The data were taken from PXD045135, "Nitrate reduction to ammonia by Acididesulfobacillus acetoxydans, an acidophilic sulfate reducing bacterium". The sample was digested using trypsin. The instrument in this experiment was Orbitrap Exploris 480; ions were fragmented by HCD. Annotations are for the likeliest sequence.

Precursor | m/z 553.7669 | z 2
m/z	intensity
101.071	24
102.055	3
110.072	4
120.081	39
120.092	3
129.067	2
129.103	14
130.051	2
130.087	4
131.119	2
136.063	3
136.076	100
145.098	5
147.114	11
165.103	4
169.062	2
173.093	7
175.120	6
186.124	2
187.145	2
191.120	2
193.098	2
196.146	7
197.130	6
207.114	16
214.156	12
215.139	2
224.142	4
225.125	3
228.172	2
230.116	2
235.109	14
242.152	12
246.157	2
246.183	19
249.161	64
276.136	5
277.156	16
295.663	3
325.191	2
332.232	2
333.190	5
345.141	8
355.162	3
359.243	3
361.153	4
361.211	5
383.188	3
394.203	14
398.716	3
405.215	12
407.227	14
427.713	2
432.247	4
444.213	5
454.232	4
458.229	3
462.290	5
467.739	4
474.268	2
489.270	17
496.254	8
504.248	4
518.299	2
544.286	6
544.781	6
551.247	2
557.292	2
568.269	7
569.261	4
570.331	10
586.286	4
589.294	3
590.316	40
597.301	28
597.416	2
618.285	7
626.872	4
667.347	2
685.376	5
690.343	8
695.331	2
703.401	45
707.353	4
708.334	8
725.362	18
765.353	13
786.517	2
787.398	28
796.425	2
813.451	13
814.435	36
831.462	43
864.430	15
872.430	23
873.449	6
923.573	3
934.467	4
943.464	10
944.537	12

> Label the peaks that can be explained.
imm. Q = 101.071, imm. F = 120.081, imm. Y = 136.076, y1+ = 175.120, a2+ = 207.114, b2+ = 235.109, y3+ = 333.190, y7-H2O++ = 427.713, y4+ = 496.254, y5+ = 597.301, y6-H2O+ = 707.353, y6-NH3+ = 708.334, y6+ = 725.362, y7+ = 872.430, y8+ = 943.464

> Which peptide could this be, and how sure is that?
YAFQTYTGR - 99%
Probable second peptide in the scan: YLQLTGADVK, charge 2, m/z 554.31; its peaks: y1+ = 147.114, y2+ = 246.183, b2+ = 277.156, y3+ = 361.211, b3+ = 405.215, y4+ = 432.247, y5+ = 489.270, b4+ = 518.299, y6+ = 590.316, y7+ = 703.401, y8+ = 831.462